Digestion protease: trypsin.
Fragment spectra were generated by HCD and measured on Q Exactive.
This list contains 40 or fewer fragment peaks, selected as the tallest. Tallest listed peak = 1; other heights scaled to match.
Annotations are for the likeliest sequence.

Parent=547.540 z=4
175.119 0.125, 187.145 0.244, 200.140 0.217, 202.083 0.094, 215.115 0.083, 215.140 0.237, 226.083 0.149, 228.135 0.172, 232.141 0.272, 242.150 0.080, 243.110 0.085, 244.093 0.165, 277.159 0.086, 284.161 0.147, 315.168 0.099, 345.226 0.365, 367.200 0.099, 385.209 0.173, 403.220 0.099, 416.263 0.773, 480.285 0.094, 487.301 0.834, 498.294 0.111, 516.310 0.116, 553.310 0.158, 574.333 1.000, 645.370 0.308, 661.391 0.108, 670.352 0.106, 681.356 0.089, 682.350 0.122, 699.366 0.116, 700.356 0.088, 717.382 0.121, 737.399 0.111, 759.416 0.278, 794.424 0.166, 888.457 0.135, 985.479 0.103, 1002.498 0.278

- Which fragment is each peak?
  y1+ 175.119
y2+ 232.141
y3+ 345.226
y4+ 416.263
y5+ 487.301
y6+ 574.333
y7+ 645.370
y8+ 759.416
y9+ 888.457
y10+ 1002.498
b2+ 215.140
b4+ 403.220
b7+ 717.382
y2-NH3+ 215.115
y10-NH3+ 985.479
b3-H2O+ 284.161
b4-H2O+ 385.209
b5-H2O+ 498.294
b7-H2O+ 699.366
b7-NH3+ 700.356
a2+ 187.145
internal NL-CO 200.140
internal SN 202.083
internal NE-H2O 226.083
internal NL 228.135
internal LQ 242.150
internal QN 243.110
internal NE 244.093
internal ISN 315.168

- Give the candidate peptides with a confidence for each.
  #1 LTSTISNLQNINENASAALGR: near certain